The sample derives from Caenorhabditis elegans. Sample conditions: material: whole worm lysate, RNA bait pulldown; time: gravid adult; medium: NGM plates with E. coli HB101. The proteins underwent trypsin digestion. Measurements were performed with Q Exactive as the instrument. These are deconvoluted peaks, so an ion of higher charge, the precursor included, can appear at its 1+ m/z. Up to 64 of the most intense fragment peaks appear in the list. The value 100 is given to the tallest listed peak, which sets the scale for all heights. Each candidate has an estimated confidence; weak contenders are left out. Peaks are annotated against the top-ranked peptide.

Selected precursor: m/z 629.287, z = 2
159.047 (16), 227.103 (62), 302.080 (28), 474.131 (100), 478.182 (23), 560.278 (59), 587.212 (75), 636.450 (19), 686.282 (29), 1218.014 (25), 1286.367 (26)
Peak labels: 302.080 (b3 +C[+39.9949]SA); 474.131 (b5 +GD); 587.212 (b6 +L); 686.282 (b7 +V); 227.103 (y2-H2O)
Peptide call: C[+39.9949]SAGDLVVEVEP
Conf.: uncertain
Competing matches: -
Observed mass: 1256.559 Da